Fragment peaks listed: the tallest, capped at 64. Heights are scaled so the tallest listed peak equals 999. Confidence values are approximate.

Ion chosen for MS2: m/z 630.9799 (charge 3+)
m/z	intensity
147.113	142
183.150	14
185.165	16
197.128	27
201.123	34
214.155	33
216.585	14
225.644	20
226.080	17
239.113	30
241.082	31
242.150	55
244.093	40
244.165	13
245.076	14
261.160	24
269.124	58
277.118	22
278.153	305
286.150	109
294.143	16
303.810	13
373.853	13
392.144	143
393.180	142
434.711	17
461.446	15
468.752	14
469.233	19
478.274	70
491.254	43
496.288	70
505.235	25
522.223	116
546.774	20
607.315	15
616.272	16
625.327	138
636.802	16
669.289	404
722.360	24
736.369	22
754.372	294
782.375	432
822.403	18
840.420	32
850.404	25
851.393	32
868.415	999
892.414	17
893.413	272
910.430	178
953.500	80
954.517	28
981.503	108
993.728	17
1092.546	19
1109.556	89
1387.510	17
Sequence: ERPIEENIQLFEDMK
Probability: 0.99
Lower-ranked matches: none
PTMs: none; Calculated mass: 1889.9193 Da; Error: -0.8 ppm; Share of listed intensity explained: 91%; Backbone bonds with an ion: 12 of 14; Organism: Caenorhabditis elegans; Residues whose order the peaks leave open: E1-R2, P3-I4
Interpreted peaks:
147.113,y1
214.155,internal-IQ-CO
226.080,internal-EN-H2O
242.150,internal-IQ
244.093,internal-EN
245.076,internal-ED
261.160,internal-LF
269.124,b2-NH3
277.118,internal-FE
278.153,y2
286.150,b2
392.144,internal-FED
393.180,y3
434.711,b7 2+
478.274,b4-H2O
491.254,b8 2+
496.288,b4
522.223,y4
546.774,b9-NH3 2+
607.315,b5-H2O
625.327,b5
669.289,y5
736.369,b6-H2O
754.372,b6
782.375,y6
840.420,a7
850.404,b7-H2O
851.393,b7-NH3
868.415,b7
892.414,y7-H2O
893.413,y7-NH3
910.430,y7
953.500,a8
981.503,b8
1109.556,b9

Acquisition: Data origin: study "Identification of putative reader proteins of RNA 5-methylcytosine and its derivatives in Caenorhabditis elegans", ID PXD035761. Biological source: Caenorhabditis elegans. The sample: material: whole worm lysate, RNA bait pulldown; time: gravid adult; medium: NGM plates with E. coli HB101. The enzyme used for digestion was trypsin. Mass spectrometer used: Q Exactive. The software merged each recognised isotope cluster into one peak at charge 1.